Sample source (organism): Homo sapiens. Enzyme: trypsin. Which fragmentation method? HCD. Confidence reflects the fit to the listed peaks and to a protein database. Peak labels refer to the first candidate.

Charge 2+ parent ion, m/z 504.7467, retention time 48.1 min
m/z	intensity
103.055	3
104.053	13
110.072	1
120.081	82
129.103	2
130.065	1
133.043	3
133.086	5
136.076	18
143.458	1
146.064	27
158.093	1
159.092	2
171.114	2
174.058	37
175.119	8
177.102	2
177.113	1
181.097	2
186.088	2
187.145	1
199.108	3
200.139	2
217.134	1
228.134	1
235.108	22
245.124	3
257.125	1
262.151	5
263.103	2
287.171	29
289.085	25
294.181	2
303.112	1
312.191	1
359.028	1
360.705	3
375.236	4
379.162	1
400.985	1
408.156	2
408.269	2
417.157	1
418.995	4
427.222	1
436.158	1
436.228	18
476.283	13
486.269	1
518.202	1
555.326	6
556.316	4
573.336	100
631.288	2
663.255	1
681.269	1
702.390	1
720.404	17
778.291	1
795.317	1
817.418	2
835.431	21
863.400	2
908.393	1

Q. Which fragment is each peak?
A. 175.12 = y1, 262.15 = y2, 375.24 = y3, 476.28 = y4, 573.34 = y5, 287.17 = y5(2+), 720.40 = y6, 360.71 = y6(2+), 835.43 = y7, 174.06 = b1, 289.09 = b2, 436.16 = b3, 158.09 = y1-NH3, 245.12 = y2-NH3, 555.33 = y5-H2O, 702.39 = y6-H2O, 817.42 = y7-H2O, 146.06 = a1, 408.16 = a3, 171.11 = int(PT-CO), 181.10 = int(PT-H2O), 199.11 = int(PT), 235.11 = int(DF-CO), 263.10 = int(DF), 294.18 = int(PTI-H2O), 312.19 = int(PTI), 104.05 = imm(M), 120.08 = imm(F)

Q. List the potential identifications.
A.
- (+42.01)-MDFPTISR (0.99)

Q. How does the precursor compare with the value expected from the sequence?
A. m/z calculated: 504.7446. Resulting error: +4.2 ppm.

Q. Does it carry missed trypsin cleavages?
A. Missed sites: 0.